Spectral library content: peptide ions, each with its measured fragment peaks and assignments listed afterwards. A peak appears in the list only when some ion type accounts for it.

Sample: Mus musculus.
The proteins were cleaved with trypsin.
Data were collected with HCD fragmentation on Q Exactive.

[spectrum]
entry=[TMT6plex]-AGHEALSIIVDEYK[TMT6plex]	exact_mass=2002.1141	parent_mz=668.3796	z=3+
Product m/z|I|Ion
348.188|100|b5^2
439.241|94|b7-H2O^2
312.669|69|b4^2
376.276|25|y1
248.148|20|b3^2
404.730|19|b6^2
448.246|19|b7^2
495.288|19|b3
539.340|18|y2
230.170|16|cleaved tag
110.072|12|imm. H
783.409|11|y4
695.368|9|b5
136.076|8|imm. Y
882.477|8|y5
624.330|8|b4
495.783|7|b8-H2O^2
102.056|7|imm. E
358.229|6|b2
877.473|6|b7-H2O
467.293|4|a3
339.182|4|b5-H2O^2
201.124|4|internal LS
650.370|3|y3-H2O
183.113|3|internal LS-H2O
185.165|3|internal IV-CO
173.129|3|internal LS-CO
995.565|3|y6
808.452|3|b6
895.484|2|b7
395.724|2|b6-H2O^2
301.208|2|b1
201.087|2|internal EA
215.103|2|internal VD
245.077|1|internal DE
213.160|1|internal IV
596.336|1|a4
Conf.: very strong

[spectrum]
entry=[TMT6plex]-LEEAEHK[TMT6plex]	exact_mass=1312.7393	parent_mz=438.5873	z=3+
Product m/z|I|Ion
376.276|100|y1
110.072|95|imm. H
230.170|84|cleaved tag
601.340|64|b3
257.171|50|y2^2
472.297|41|b2
672.376|34|b4
102.055|31|imm. E
513.334|29|y2
343.254|24|b1
573.345|16|a3
801.420|15|b5
315.259|10|a1
312.687|10|y3-H2O^2
644.381|10|a4
773.424|8|a5
444.303|7|a2
249.098|7|internal EH-H2O
624.367|5|y3-H2O
357.210|3|y4^2
359.249|3|y1-NH3
642.375|3|y3
267.109|3|internal EH
713.415|3|y4
Conf.: very strong